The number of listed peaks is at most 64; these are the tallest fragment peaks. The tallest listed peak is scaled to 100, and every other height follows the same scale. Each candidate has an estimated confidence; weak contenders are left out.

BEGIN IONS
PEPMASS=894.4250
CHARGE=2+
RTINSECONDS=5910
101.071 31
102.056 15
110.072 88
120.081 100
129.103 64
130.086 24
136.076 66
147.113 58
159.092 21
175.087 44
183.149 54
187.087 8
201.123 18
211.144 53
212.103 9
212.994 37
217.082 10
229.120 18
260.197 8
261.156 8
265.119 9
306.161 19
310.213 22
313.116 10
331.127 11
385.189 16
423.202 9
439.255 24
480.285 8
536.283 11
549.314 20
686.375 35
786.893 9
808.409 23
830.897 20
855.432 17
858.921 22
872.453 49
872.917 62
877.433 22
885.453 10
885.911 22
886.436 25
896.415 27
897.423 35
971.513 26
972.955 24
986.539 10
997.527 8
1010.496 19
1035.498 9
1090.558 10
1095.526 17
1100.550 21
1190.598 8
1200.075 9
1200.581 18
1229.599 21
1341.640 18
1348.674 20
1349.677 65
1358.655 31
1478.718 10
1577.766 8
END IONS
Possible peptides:
1) ESNVEEEVWHFLRN (99%)
Modifications: none
Formula: C79H114N22O26
Calculated monoisotopic mass: 1786.8275 Da
Precursor mass error: +4.5 ppm
Share of listed intensity explained: 32%
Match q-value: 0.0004
Organism: Mus musculus
Precursor neutral mass: 1786.835 Da
Order not fixed by the main ion series: E1-S2, F11-N14
Assigned peaks: {"a1": 102.06, "imm. H": 110.07, "imm. F": 120.08, "imm. W": 159.09, "b2": 217.08, "b3-H2O": 313.12, "b3": 331.13, "y4": 549.31, "y5": 686.38, "y6-NH3": 855.43, "y6": 872.45, "prec-NH3++": 885.91, "y7": 971.51, "y8": 1100.55, "y9": 1229.60, "y10-NH3": 1341.64, "y10": 1358.66}

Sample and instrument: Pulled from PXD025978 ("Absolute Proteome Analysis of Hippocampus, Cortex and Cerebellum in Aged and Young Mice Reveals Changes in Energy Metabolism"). The analysed material came from Mus musculus. Sample details: strain: C57BL/10J; extract: SDS lysate, MED FASP LysC and trypsin digest. Digestion was done with trypsin. Instrument: Q Exactive HF (fragmentation by HCD).